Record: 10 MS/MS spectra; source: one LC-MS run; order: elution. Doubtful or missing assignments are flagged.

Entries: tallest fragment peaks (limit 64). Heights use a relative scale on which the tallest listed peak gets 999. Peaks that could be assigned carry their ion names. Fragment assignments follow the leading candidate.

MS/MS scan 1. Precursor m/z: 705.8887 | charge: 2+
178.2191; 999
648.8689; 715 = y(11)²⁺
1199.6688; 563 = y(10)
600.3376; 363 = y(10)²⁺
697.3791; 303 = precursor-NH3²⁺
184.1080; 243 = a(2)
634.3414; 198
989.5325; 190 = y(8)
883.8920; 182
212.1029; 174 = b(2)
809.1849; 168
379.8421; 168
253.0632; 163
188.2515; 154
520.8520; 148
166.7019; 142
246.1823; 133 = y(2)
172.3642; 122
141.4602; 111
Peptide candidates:
1) NPPINTK[+114.0429]SQAVK	favoured
2) NPPINTKSQAVK[+114.0429]	outside chance

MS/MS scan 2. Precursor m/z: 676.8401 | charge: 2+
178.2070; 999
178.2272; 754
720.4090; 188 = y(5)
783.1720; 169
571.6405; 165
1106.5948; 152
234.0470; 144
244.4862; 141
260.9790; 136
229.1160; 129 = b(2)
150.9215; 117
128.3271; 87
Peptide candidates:
1) LDSSETTMVK[+114.0429]K	uncertain
2) LDSSETTMVKK[+114.0429]	outside chance

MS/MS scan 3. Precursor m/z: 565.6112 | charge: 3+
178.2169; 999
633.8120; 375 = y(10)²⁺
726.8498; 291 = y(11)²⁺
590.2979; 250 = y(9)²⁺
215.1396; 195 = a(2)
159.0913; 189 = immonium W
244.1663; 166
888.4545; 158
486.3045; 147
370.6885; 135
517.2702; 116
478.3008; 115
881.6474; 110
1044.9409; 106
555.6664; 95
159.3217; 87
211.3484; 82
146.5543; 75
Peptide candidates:
1) ELWSSGHHLK[+114.0429]AC[+57.0215]R	probable

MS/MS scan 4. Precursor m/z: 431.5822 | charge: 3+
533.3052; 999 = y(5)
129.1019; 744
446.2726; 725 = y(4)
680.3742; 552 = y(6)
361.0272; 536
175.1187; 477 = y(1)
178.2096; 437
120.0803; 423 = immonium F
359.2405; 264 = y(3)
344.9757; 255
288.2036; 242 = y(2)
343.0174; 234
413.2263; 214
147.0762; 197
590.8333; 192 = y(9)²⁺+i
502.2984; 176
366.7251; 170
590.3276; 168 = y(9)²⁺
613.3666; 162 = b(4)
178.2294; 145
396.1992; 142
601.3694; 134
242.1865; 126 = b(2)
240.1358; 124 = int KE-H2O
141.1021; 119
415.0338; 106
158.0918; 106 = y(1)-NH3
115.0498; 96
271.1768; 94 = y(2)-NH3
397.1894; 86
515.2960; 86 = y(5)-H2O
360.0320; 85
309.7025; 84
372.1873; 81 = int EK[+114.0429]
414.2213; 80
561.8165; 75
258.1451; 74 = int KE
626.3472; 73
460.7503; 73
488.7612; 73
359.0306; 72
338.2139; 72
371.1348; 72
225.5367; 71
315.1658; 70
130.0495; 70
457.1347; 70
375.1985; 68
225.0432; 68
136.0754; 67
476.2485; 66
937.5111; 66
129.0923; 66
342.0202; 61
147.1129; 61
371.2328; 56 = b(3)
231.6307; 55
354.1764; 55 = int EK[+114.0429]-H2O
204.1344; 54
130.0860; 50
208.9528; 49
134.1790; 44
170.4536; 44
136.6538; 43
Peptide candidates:
1) LKEK[+114.0429]FSSALR	probable

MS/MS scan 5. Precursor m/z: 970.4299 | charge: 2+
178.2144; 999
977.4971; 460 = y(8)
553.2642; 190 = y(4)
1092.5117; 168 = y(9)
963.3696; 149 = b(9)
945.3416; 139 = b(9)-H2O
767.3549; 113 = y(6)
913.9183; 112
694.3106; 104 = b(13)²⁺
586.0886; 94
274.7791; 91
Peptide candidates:
1) GGSDDSSK[+114.0429]DPIDVNYEK	probable

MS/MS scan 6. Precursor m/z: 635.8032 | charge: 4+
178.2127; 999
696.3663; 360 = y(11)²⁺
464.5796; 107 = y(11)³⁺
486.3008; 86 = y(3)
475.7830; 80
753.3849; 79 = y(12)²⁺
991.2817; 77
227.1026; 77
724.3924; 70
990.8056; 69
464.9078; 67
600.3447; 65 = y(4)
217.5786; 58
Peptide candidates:
1) FVLC[+57.0215]PEC[+57.0215]ENPETDLHVNPK[+114.0429]K	uncertain
2) FVLC[+57.0215]PEC[+57.0215]ENPETDLHVNPKK[+114.0429]	outside chance

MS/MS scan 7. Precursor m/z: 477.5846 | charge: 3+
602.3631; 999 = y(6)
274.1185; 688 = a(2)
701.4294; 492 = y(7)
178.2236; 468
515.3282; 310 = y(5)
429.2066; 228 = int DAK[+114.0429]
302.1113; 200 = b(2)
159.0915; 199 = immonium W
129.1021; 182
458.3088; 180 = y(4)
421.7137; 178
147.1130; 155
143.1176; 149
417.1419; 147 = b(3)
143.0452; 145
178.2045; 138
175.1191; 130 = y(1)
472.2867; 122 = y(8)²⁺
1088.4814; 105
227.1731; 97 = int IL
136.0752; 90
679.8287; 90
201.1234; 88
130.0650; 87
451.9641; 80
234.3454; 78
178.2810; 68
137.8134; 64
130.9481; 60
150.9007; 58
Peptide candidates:
1) DWDAK[+114.0429]VSGGILR	secure

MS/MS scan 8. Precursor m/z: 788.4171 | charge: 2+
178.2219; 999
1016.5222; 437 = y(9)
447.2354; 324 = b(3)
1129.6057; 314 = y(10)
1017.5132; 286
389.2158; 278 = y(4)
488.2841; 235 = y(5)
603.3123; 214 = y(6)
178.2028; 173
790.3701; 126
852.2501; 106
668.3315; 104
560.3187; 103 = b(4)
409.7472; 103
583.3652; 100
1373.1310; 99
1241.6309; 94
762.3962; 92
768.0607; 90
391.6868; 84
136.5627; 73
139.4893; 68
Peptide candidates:
1) GFK[+114.0429]LNIWDVGGQK	probable

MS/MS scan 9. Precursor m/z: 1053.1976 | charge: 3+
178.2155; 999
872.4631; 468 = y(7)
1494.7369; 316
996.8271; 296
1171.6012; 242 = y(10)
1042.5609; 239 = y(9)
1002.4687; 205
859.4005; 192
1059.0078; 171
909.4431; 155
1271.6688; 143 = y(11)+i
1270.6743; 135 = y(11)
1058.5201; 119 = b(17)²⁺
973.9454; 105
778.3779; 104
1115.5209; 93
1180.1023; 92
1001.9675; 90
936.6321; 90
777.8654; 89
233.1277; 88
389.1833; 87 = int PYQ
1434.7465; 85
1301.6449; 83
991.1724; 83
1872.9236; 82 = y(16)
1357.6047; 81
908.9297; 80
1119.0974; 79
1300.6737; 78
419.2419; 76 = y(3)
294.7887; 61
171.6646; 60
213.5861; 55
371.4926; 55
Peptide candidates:
1) AVPYQK[+114.0429]FEAHPNDLYVEGLPENIPFR	uncertain

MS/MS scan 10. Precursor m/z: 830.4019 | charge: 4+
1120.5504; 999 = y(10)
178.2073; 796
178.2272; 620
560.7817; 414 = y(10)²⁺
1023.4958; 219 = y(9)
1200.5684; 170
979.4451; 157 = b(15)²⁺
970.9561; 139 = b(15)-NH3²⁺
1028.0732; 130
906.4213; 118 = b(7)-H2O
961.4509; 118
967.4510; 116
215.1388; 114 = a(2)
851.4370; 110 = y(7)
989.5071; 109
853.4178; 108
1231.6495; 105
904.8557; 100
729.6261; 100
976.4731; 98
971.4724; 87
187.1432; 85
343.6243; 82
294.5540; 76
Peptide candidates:
1) EIFFHYSEFK[+114.0429]GDLETLQPGDDVEFTIK	uncertain

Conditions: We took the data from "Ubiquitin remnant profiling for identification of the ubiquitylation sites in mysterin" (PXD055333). The sample derives from Homo sapiens. Protease used: trypsin. The measurements used Orbitrap Fusion Lumos as the mass spectrometer and HCD for fragmentation.